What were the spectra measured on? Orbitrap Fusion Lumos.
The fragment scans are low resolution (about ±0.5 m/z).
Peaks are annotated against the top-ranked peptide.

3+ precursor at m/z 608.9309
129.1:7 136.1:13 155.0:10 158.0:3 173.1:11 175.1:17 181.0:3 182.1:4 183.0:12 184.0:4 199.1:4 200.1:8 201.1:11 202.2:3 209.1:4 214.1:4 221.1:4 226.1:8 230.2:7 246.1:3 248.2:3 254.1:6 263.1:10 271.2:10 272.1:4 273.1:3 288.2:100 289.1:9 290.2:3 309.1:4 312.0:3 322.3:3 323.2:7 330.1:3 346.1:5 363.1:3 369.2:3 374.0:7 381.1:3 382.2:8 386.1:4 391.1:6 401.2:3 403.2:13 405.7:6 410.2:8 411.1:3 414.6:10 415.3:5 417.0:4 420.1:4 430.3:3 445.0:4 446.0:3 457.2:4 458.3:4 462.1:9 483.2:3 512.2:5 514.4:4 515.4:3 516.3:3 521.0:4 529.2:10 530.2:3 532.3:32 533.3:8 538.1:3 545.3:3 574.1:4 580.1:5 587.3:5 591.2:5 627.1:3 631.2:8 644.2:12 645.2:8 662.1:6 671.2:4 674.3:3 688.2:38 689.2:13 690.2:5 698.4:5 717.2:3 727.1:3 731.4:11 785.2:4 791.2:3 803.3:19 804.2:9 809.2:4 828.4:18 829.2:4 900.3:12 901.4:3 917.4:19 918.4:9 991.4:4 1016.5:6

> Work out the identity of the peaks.
mz,ion
173.1,a2
175.1,y1
183.0,b2-H2O
201.1,b2
254.1,b3-H2O
271.2,y2-NH3
288.2,y2
382.2,b4-H2O
403.2,y3
529.2,b5-H2O
532.3,y4
533.3,y4 isotope
644.2,b6-H2O
662.1,b6
688.2,y6
689.2,y6 isotope
791.2,b7-H2O
803.3,y7
804.2,y7 isotope
809.2,b7
917.4,y8
918.4,y8 isotope
1016.5,y9

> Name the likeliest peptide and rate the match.
EAAQM(ox)DM(ox)VNDGVEDLR
Conf.: near certain, 99%
Other candidates: n/a